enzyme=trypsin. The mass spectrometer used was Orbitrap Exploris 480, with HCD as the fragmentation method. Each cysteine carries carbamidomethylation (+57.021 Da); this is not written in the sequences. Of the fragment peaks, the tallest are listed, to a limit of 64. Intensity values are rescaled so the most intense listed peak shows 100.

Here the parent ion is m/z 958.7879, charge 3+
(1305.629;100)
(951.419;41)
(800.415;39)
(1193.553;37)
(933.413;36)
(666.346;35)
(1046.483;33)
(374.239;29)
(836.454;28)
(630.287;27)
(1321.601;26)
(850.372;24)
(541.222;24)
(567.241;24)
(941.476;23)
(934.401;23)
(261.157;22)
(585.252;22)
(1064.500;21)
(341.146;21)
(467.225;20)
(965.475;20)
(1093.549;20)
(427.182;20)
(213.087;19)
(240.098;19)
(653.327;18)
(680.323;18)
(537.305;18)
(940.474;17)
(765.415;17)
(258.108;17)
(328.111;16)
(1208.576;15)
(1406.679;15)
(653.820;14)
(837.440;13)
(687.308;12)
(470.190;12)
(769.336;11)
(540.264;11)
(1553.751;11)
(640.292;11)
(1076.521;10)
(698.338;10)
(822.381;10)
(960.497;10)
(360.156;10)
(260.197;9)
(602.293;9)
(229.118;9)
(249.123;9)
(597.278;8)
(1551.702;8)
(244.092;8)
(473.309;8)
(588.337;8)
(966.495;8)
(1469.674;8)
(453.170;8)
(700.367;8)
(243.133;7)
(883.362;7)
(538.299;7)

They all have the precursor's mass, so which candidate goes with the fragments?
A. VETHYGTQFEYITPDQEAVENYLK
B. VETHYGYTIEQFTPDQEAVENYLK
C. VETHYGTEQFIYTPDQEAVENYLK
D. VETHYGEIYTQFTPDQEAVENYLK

Choice B (VETHYGYTIEQFTPDQEAVENYLK).

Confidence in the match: 99%
Labelled peaks:
mz,ion
260.197,y2
537.305,y4
666.346,y5
765.415,y6
836.454,y7
1093.549,y9
1208.576,y10
1305.629,y11
653.327,y11^2+
1406.679,y12
1553.751,y13
229.118,b2
467.225,b4
630.287,b5
687.308,b6
850.372,b7
951.419,b8
1064.500,b9
1193.553,b10
597.278,b10^2+
1321.601,b11
1076.521,y9-NH3
933.413,b8-H2O
1046.483,b9-H2O
1551.702,b13-H2O
602.293,a5
822.381,a7
213.087,internal PD
240.098,internal EQ-H2O
243.133,internal IE
244.092,internal DQ
249.123,internal FT
258.108,internal EQ
341.146,internal PDQ
470.190,internal PDQE
541.222,internal PDQEA
640.292,internal PDQEAV